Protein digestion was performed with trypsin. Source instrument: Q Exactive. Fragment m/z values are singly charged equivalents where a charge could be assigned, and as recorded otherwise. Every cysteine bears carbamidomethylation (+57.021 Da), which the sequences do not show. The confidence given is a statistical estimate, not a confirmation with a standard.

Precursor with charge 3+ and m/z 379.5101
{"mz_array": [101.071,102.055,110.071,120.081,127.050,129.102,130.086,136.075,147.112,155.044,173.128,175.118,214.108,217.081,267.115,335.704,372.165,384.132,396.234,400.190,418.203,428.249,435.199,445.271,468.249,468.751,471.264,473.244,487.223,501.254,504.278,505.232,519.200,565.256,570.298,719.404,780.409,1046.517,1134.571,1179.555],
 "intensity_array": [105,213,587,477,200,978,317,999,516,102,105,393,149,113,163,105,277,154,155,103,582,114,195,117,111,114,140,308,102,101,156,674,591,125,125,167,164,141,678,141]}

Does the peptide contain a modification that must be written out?
Yes - oxidation on M4.

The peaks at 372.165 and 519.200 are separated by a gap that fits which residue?
The residue mass of methionine (M) with oxidation is 147.035, which matches the gap of 147.035.

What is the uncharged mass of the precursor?
1135.508 Da = 3 × (m/z − 1.00728).

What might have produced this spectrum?
YHAM(ox)ISENR
Chance of being right: 99%

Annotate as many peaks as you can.
immonium Y 136.075; y(4) 505.232; b(4) 519.200; immonium H 110.071; y(3) 418.203; y(1) 175.118; b(3) 372.165; immonium E 102.055; y(3)-H2O 400.190; y(8)^2+ 487.223